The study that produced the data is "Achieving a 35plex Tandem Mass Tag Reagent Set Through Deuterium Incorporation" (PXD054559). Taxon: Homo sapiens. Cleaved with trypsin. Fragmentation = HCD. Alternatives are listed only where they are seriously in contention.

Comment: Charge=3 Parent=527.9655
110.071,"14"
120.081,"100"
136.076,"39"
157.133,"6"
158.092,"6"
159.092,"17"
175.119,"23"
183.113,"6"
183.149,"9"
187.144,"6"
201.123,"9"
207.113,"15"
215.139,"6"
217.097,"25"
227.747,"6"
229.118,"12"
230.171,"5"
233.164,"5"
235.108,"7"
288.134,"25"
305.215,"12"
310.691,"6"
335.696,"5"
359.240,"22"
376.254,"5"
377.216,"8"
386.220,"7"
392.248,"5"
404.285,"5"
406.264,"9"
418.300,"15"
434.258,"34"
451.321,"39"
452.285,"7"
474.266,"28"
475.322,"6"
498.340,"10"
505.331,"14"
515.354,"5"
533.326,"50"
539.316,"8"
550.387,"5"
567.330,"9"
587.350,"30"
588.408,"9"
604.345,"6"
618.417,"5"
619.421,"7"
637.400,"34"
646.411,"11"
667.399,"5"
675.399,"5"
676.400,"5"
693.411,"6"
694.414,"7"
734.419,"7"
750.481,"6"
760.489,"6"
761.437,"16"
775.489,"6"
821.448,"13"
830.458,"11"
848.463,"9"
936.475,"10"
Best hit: (+304.21)-EVLDSFLDLAR
Estimated probability: 0.99
Modifications: a TMTpro tag on the N-terminus
Chemical formula: C65[13C]7H117N15[15N]2O22
Precursor mass error: +0.8 ppm
Backbone bonds with an ion: 9 of 10
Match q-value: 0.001
From protein: Neutral amino acid transporter B(0) (SLC1A5, Q15758)
Residues: 179-189
Peak identities:
110.071,"14" none
120.081,"100" F immonium
136.076,"39" none
157.133,"6" none
158.092,"6" y1-NH3
159.092,"17" none
175.119,"23" y1
183.113,"6" none
183.149,"9" none
187.144,"6" none
201.123,"9" internal-LD-CO
207.113,"15" internal-SF-CO
215.139,"6" none
217.097,"25" internal-SF-H2O
227.747,"6" none
229.118,"12" internal-LD
230.171,"5" none
233.164,"5" none
235.108,"7" internal-SF
288.134,"25" none
305.215,"12" tag ion
310.691,"6" none
335.696,"5" none
359.240,"22" y3
376.254,"5" none
377.216,"8" none
386.220,"7" none
392.248,"5" none
404.285,"5" none
406.264,"9" a1
418.300,"15" none
434.258,"34" b1
451.321,"39" none
452.285,"7" none
474.266,"28" y4
475.322,"6" none
498.340,"10" none
505.331,"14" a2
515.354,"5" none
533.326,"50" b2
539.316,"8" none
550.387,"5" none
567.330,"9" none
587.350,"30" y5
588.408,"9" none
604.345,"6" none
618.417,"5" a3
619.421,"7" none
637.400,"34" none
646.411,"11" b3
667.399,"5" none
675.399,"5" none
676.400,"5" none
693.411,"6" none
694.414,"7" none
734.419,"7" y6
750.481,"6" none
760.489,"6" none
761.437,"16" b4
775.489,"6" none
821.448,"13" y7
830.458,"11" b5-H2O
848.463,"9" b5
936.475,"10" y8